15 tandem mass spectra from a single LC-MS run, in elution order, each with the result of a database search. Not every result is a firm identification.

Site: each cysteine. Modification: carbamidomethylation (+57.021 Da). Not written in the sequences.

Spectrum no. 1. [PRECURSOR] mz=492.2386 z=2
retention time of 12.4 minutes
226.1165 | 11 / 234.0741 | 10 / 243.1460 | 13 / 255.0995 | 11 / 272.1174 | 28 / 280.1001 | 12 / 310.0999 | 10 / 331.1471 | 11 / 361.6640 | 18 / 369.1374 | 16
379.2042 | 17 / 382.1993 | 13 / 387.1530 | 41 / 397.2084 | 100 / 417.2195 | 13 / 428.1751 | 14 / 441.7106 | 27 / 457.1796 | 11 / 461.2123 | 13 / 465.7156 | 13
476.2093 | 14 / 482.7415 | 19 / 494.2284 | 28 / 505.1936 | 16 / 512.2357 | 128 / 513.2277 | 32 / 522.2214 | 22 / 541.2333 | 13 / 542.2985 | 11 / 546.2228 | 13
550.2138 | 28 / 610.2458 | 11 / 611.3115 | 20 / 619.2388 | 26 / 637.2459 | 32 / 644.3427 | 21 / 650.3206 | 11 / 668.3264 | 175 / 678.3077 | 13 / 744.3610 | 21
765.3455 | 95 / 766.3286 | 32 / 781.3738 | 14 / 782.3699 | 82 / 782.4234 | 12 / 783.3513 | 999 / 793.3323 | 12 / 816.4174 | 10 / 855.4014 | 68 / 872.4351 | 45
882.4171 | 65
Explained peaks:
397.2084  y3 +YSK
512.2357  y4 +D
668.3264  y6 +GV
783.3513  y7 +N(deam)
882.4171  y8 +V
441.7106  y8++
494.2284  y4-H2O
650.3206  y6-H2O
765.3455  y7-H2O
766.3286  y7-NH3
387.1530  internal N(deam)GVD
Candidate peptides:
1) TVN(deam)GVDYSK 0.99

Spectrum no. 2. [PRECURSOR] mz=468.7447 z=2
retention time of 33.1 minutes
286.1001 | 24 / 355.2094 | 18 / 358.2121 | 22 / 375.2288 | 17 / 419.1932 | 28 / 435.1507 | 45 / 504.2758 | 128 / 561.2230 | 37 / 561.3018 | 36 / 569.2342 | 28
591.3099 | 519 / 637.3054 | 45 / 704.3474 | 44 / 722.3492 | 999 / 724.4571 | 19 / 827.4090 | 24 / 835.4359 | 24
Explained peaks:
375.2288  y3 +SLR
504.2758  y4 +E
591.3099  y5 +S
722.3492  y6 +M
835.4359  y7 +L
358.2121  y3-NH3
704.3474  y6-H2O
435.1507  internal MSES
Candidate peptides:
1) TLMSESLR 0.99

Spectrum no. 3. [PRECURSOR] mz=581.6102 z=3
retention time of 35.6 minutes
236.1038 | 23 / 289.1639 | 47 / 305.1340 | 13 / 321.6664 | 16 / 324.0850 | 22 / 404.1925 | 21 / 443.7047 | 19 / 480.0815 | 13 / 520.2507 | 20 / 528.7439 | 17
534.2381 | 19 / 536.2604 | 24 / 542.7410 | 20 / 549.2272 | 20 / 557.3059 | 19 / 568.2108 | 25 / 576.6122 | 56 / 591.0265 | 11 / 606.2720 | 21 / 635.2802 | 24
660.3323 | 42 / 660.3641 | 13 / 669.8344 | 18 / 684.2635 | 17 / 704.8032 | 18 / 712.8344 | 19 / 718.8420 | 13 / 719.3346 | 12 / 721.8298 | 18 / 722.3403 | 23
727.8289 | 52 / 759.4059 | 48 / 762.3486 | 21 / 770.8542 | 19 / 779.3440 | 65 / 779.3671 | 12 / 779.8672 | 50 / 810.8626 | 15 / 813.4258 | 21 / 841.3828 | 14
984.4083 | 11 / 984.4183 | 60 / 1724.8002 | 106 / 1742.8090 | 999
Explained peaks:
289.1639  y2 +NR
404.1925  y3 +D
660.3323  y5 +QK
759.4059  y6 +V
721.8298  y12++
779.3440  y13++ +D
984.4083  b9
606.2720  b11++ +VQ
727.8289  b13++ +KD
321.6664  y5-H2O++
712.8344  y12-H2O++
770.8542  y13-NH3++
813.4258  b8-H2O
718.8420  b13-H2O++
1742.8090  precursor
Candidate peptides:
1) GKDGINVFDVQKDNR plus a calcium ion in place of two protons (+37.947 Da), site not determined 0.90

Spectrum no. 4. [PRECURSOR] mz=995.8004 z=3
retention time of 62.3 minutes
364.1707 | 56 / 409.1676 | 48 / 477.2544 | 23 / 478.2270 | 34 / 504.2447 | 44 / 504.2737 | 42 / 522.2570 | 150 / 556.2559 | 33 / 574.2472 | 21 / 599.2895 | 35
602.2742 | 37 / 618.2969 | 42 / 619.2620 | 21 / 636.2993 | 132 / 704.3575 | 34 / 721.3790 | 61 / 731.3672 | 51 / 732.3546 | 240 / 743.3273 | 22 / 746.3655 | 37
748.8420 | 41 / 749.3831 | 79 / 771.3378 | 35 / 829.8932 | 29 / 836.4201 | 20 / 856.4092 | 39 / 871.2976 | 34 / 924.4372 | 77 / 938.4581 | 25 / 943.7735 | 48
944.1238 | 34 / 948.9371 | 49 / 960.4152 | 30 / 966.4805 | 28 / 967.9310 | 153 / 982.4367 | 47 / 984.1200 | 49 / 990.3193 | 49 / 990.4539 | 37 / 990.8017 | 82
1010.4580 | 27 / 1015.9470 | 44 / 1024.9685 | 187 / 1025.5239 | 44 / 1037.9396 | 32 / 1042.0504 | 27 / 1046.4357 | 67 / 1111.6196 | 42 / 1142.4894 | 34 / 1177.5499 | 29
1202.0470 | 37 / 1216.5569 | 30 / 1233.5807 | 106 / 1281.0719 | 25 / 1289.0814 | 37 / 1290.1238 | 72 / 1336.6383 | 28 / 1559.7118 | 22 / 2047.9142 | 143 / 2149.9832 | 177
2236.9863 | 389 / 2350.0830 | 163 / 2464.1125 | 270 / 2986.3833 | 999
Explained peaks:
966.4805  y8
924.4372  y16++
1024.9685  y18++ +SN
2149.9832  y19 +T
2236.9863  y20 +S
2350.0830  y21 +I
2464.1125  y22 +N
409.1676  b4
522.2570  b5 +L
636.2993  b6 +N
749.3831  b7 +I
836.4201  b8 +S
1010.4580  b19++
556.2559  y9-H2O++
1015.9470  y18-H2O++
504.2447  b5-H2O
618.2969  b6-H2O
619.2620  b6-NH3
731.3672  b7-H2O
732.3546  b7-NH3
478.2270  internal SYLN
Candidate peptides:
1) SASYLNISTSNPGQAPMHYGYVEYAHK 0.90

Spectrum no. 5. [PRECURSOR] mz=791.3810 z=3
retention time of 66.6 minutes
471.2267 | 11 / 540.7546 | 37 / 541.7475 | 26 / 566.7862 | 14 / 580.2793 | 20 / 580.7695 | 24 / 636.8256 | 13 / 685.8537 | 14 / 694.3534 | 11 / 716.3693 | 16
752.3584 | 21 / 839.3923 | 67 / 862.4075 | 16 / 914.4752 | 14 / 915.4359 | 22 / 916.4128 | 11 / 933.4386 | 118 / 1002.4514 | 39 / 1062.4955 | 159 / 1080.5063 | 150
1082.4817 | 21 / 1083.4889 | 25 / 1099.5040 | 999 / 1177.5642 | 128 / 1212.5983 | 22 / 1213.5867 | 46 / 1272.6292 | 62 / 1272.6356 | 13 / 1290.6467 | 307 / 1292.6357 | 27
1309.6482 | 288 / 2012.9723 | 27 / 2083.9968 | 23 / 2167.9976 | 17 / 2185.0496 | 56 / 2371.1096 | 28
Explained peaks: none
Candidate peptides: unknown

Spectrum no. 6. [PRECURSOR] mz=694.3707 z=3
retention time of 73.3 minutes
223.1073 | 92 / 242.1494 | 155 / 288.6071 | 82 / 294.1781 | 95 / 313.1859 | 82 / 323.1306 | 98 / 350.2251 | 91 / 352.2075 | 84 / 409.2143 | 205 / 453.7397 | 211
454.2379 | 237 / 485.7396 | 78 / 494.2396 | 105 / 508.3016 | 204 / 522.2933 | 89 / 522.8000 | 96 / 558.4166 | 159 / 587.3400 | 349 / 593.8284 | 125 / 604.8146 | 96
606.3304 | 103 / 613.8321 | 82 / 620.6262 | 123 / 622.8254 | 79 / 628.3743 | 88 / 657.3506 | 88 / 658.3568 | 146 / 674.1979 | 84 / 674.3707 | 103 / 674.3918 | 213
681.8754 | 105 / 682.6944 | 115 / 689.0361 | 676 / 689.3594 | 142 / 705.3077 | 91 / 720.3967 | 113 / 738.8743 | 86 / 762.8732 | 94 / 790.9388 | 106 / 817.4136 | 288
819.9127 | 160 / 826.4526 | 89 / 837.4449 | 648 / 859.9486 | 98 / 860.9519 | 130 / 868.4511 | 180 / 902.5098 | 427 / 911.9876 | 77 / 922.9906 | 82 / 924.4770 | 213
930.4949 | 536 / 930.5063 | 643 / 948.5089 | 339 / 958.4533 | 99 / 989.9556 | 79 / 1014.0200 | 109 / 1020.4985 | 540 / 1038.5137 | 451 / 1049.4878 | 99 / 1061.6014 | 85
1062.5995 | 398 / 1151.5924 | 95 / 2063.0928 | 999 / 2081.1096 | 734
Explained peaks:
587.3400  y5
294.1781  y5++
674.3918  y6 +S
837.4449  y7 +Y
924.4770  y8 +S
1038.5137  y9 +N
1151.5924  y10 +I
242.1494  b2 +QL
720.3967  b6
817.4136  b7 +D(-h2o)
409.2143  b7++
930.5063  b8 +L
522.2933  b9++ +I
622.8254  b11++ +NS
868.4511  b15++
657.3506  y6-NH3
453.7397  y8-H2O++
454.2379  y8-NH3++
1020.4985  y9-H2O
911.9876  y16-NH3++
613.8321  b11-H2O++
738.8743  b13-H2O++
859.9486  b15-NH3++
902.5098  a8
313.1859  internal IQA
522.8000  b9++ iso1
Candidate peptides:
1) QLVHIED(-h2o)LINSYSIQAQK 0.80
2) QLVHIE(-h2o)DLINSYSIQAQK 0.10

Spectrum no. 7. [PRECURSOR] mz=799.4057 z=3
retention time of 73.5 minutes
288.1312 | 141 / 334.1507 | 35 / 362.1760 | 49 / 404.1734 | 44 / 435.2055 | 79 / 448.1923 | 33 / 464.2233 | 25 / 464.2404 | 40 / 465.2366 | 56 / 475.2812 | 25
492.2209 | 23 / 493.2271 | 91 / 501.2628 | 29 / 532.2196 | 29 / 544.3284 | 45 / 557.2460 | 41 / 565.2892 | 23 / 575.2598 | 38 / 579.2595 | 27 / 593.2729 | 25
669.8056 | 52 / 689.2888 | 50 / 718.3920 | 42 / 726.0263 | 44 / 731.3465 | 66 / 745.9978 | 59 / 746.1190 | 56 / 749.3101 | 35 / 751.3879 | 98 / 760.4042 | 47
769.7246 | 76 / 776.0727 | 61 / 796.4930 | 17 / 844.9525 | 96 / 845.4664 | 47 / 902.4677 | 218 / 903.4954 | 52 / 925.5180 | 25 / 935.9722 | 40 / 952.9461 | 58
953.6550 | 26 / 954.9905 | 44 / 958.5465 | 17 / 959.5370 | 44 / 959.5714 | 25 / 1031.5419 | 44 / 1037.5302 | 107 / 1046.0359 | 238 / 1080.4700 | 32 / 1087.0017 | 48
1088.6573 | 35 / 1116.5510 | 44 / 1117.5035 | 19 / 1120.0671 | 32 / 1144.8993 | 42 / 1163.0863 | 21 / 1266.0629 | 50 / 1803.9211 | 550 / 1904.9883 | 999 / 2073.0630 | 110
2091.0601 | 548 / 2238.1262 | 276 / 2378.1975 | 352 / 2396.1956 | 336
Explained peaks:
475.2812  y4
958.5465  y9
844.9525  y16++
1803.9211  y17 +N(deam)
902.4677  y17++
1904.9883  y18 +T
2091.0601  y19 +W
1046.0359  y19++
2238.1262  y20 +F
1163.0863  y21++ +S
492.2209  b4
593.2729  b5 +T
1080.4700  b10
751.3879  y14-NH3++
2073.0630  y19-H2O
1037.5302  y19-NH3++
288.1312  b3-H2O
575.2598  b5-H2O
952.9461  b18-NH3++
1116.5510  b21-H2O++
2396.1956  precursor
435.2055  internal FWT
Candidate peptides:
1) ASFWTN(deam)GIDSETKGVDLVISQK 0.70

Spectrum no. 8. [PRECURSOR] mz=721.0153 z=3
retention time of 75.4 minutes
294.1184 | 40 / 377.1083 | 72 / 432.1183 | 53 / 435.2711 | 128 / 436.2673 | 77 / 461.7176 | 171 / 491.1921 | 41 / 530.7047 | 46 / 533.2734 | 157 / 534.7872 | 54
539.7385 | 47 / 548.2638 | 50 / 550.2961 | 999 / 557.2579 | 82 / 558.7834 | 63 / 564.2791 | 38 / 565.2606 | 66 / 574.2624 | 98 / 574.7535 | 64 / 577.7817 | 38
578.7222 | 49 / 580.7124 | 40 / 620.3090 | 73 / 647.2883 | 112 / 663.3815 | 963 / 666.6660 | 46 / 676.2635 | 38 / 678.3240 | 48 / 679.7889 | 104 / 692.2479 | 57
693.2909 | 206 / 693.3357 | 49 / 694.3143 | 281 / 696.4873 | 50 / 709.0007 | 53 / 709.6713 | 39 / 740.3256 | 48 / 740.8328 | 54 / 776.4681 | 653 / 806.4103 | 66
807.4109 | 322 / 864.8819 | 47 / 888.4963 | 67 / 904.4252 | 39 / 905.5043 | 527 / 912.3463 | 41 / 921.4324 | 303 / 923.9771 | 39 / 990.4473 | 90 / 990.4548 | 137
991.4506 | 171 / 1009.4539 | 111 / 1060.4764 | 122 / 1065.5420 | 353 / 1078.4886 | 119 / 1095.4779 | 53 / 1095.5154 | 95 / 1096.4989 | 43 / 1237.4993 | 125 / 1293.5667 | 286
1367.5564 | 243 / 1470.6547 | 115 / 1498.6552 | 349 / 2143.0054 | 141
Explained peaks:
435.2711  y3 +FLR
550.2961  y4 +D
663.3815  y5 +I
776.4681  y6 +L
905.5043  y7 +E
1065.5420  y8 +C
533.2734  y8++
620.3090  y10++ +SS
694.3143  b6
807.4109  b7 +I
461.7176  b8++ +D
1009.4539  b9 +S
1096.4989  b10 +S
693.2909  b12++ +CE
1498.6552  b13 +L
888.4963  y7-NH3
904.4252  b8-H2O
991.4506  b9-H2O
1078.4886  b10-H2O
539.7385  b10-H2O++
1367.5564  b12-H2O
740.8328  b13-H2O++
1470.6547  a13
Candidate peptides:
1) N(deam)IHQAEIDSSCELIDFLR 0.90
2) NIHQ(deam)AEIDSSCELIDFLR 0.05

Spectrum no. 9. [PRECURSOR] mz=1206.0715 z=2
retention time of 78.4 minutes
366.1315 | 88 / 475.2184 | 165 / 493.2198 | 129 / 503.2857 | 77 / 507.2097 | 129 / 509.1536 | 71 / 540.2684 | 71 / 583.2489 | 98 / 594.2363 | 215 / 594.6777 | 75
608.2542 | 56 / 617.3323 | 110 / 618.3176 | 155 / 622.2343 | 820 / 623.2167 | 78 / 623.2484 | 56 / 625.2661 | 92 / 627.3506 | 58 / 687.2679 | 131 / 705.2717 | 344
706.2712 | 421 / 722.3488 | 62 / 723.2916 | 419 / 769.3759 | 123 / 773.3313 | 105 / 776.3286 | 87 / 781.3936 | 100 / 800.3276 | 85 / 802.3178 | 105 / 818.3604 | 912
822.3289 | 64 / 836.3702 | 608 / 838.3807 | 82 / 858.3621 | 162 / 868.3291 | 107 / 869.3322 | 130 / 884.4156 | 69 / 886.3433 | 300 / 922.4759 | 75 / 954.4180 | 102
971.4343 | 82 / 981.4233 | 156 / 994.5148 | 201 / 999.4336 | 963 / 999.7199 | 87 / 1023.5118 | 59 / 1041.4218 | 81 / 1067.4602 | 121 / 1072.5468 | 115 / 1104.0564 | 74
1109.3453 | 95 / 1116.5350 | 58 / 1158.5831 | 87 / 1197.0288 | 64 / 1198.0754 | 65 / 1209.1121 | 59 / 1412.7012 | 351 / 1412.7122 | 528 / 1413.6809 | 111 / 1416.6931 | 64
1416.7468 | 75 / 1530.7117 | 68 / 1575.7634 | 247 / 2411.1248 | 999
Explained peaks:
503.2857  y4
617.3323  y5 +N
994.5148  y8 +LTY
1412.7012  y12
1575.7634  y13 +Y
509.1536  b4
622.2343  b5 +I
723.2916  b6 +T
836.3702  b7 +L
999.4336  b8 +Y
1530.7117  b13
705.2717  b6-H2O
818.3604  b7-H2O
981.4233  b8-H2O
971.4343  a8
2411.1248  precursor
507.2097  internal DDYI
Candidate peptides:
1) DDDYITLYPSAYLTYNLNEK 0.90

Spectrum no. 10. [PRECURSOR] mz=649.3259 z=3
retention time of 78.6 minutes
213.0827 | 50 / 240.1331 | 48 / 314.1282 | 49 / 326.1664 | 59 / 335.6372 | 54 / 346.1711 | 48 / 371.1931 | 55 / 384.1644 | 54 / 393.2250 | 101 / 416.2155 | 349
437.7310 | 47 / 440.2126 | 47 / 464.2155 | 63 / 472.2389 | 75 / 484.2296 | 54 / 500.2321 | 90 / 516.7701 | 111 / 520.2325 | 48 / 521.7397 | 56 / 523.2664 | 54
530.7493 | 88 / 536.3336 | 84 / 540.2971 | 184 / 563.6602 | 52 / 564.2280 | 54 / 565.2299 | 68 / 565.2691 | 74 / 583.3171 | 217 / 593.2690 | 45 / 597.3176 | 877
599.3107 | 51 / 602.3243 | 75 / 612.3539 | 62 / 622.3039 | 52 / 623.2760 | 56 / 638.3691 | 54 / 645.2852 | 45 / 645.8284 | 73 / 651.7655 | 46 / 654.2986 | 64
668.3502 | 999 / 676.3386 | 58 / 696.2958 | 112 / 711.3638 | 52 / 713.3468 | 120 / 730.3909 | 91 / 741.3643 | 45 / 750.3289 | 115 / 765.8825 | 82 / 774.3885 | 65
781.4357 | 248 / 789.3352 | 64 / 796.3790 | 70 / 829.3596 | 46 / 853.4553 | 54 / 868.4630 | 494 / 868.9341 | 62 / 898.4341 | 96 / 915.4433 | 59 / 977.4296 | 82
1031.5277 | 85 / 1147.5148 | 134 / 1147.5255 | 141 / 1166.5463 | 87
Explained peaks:
393.2250  y3 +FAR
540.2971  y4 +F
597.3176  y5 +G
668.3502  y6 +A
781.4357  y7 +I
868.4630  y8 +S
1031.5277  y9 +Y
765.8825  y14++
416.2155  b4
713.3468  b7 +PAE
915.4433  b9 +TT
523.2664  y4-NH3
326.1664  y6-NH3++
796.3790  b8-H2O
1147.5255  b11-H2O
500.2321  internal PAETT
Candidate peptides:
1) TSLNPAETTYSIAGFFAR 0.99

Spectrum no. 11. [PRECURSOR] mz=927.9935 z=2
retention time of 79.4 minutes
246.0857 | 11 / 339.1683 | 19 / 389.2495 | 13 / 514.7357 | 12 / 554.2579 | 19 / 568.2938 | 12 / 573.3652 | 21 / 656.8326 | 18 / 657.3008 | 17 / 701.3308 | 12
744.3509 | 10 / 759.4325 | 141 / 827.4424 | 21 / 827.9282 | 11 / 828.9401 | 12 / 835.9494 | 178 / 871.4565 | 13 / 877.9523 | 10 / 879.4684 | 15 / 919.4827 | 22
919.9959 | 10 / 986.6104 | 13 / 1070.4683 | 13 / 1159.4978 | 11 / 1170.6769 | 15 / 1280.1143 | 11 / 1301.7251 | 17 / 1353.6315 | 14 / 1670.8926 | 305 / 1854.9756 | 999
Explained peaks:
389.2495  y3 +TLR
573.3652  y5 +AL
759.4325  y7 +GE
1170.6769  y11
1301.7251  y12 +M
1670.8926  y16
835.9494  y16++
879.4684  y17++ +S
339.1683  b4
554.2579  b6 +TN
1353.6315  b14
827.4424  y16-NH3++
919.4827  precursor-NH3++
1854.9756  precursor
Candidate peptides:
1) PSPGTNMGQLLGEALTLR 0.99

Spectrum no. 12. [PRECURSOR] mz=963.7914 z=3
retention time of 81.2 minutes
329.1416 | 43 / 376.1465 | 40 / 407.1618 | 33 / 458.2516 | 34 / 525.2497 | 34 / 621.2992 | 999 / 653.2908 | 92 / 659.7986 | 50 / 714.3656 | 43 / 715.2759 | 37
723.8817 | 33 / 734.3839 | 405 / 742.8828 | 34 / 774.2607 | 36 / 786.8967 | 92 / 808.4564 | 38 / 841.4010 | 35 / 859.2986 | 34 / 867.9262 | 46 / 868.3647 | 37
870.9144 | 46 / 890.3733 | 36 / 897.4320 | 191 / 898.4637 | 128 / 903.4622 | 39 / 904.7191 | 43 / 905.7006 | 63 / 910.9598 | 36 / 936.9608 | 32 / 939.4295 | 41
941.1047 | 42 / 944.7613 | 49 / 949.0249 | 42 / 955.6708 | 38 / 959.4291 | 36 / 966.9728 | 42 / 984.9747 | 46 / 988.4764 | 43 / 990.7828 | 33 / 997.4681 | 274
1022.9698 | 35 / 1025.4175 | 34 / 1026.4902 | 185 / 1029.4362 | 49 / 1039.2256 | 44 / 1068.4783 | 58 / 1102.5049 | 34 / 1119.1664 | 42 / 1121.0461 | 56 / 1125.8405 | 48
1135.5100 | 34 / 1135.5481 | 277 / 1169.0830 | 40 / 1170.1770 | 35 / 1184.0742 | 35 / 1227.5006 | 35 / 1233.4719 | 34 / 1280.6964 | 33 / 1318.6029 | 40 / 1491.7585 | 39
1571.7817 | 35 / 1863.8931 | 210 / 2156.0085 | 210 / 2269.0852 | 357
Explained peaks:
621.2992  y5
734.3839  y6 +L
897.4320  y7 +Y
1026.4902  y8 +E
1318.6029  y10 +YE
659.7986  y10++
407.1618  b4
653.2908  b6 +FV
1571.7817  b13
867.9262  b14++ +Y
1863.8931  b15 +E
2156.0085  b17 +EY
2269.0852  b18 +L
988.4764  b16-NH3++
Candidate peptides:
1) GDSFFVRPIFLYEYEEYLPGEYR 0.90

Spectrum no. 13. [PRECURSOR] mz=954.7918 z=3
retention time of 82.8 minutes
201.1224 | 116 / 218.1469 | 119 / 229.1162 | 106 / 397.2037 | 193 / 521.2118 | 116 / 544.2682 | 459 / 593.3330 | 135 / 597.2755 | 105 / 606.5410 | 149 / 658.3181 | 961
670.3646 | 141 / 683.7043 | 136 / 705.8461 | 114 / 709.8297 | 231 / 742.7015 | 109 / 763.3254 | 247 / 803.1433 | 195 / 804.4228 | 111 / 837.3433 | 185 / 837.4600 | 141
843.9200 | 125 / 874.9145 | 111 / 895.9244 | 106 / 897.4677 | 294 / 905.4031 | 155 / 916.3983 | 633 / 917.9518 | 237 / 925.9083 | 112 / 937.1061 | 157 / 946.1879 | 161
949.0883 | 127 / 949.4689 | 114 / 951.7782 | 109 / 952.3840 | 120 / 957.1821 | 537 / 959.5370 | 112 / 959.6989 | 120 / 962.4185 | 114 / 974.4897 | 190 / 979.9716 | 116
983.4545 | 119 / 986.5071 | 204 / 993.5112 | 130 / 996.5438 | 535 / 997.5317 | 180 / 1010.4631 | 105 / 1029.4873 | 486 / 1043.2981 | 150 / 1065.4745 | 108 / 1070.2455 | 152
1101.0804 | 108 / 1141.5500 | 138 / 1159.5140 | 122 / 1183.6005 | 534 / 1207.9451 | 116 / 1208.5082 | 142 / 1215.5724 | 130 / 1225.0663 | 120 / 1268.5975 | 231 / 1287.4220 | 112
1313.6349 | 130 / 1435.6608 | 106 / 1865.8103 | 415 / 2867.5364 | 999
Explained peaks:
218.1469  y2 +AK
544.2682  y5 +PND
658.3181  y6 +N
916.3983  y8 +EE
1029.4873  y9 +L
1435.6608  y12 +ENY
1865.8103  y16
229.1162  b2 +EV
897.4677  b9
996.5438  b10 +V
1313.6349  b13 +GEM
1215.5724  y22-NH3++
397.2037  b4-H2O
593.3330  b6-H2O
201.1224  a2
Candidate peptides:
1) EVVSPVSQAVGEMLENYLEENPNDAK as its M+1 isotope 0.90

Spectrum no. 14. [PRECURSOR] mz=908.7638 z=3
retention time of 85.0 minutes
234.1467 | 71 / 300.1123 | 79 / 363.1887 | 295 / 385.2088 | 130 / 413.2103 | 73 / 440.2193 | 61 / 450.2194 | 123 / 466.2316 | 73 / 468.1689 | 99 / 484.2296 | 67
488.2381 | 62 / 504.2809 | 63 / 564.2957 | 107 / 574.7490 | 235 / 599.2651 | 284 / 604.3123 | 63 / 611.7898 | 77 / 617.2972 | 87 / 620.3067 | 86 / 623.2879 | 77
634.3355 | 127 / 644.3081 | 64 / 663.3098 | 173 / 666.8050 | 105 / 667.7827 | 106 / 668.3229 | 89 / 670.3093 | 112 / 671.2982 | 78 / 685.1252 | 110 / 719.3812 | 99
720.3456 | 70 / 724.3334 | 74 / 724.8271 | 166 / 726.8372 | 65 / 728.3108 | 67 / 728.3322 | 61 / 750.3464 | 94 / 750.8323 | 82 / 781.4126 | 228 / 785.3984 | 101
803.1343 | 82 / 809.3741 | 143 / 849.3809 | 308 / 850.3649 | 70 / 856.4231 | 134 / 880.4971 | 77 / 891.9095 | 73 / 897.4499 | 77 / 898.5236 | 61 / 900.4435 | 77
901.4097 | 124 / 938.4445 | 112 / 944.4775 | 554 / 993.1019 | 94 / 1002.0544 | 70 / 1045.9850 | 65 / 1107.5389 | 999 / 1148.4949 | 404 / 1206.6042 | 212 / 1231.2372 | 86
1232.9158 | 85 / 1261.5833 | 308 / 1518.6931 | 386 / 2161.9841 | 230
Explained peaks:
234.1467  y2 +SK
363.1887  y3 +E
450.2194  y4 +S
634.3355  y6 +AL
781.4126  y7 +F
944.4775  y8 +Y
1107.5389  y9 +Y
1206.6042  y10 +V
938.4445  y17++
663.3098  b6
720.3456  b7 +G
849.3809  b8 +E
1148.4949  b11 +PSD
1261.5833  b12 +I
1518.6931  b15 +ADA
2161.9841  b20
599.2651  internal PSDIAD
Candidate peptides:
1) TPM(ox)GFLGEPSDIADAVYYFALSESK 0.60
2) TPMGYLGEPSDIADAVYYFALSESK 0.15

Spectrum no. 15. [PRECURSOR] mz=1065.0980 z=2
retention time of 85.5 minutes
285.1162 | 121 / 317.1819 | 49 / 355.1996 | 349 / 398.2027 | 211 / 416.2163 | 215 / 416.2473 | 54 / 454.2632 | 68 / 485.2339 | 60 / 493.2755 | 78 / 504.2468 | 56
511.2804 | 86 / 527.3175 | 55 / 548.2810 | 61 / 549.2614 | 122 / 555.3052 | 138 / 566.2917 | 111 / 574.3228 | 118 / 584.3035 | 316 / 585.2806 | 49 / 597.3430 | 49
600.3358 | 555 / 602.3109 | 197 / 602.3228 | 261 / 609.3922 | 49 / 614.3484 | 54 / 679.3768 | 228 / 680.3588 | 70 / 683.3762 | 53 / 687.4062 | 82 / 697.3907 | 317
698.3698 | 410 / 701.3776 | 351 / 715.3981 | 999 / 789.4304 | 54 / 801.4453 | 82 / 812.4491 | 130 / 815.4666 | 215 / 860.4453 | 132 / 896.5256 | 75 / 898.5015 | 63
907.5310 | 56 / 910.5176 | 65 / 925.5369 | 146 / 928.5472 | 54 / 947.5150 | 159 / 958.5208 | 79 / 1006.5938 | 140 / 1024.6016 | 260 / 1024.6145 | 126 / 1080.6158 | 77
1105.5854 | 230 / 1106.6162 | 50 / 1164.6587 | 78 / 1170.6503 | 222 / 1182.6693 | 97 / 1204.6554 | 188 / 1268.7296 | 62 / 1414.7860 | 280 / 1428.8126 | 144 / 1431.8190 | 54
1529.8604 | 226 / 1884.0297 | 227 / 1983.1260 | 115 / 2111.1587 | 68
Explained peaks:
317.1819  y4
416.2473  y5 +V
600.3358  y7 +PS
701.3776  y8 +T
947.5150  y10 +FV
1105.5854  y12 +GT
1204.6554  y13 +V
1414.7860  y15 +PI
416.2163  b4
602.3109  b6 +SV
715.3981  b7 +L
812.4491  b8 +P
925.5369  b9 +I
1024.6016  b10 +V
1182.6693  b12 +GT
1428.8126  b14 +FV
1529.8604  b15 +T
1884.0297  b19
1983.1260  b20 +V
683.3762  y8-H2O
285.1162  b3-H2O
398.2027  b4-H2O
485.2339  b5-H2O
584.3035  b6-H2O
585.2806  b6-NH3
697.3907  b7-H2O
698.3698  b7-NH3
907.5310  b9-H2O
1006.5938  b10-H2O
1164.6587  b12-H2O
687.4062  a7
355.1996  internal PSVA
454.2632  internal PSVAV
Candidate peptides:
1) NTSLSVLPIVGTFVTPSVAVGA 0.99

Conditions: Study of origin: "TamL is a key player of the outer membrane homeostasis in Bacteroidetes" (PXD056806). The material is from Flavobacterium johnsoniae. The sample: medium: CYE medium. enzyme=trypsin. Instrument for these spectra: timsTOF Pro.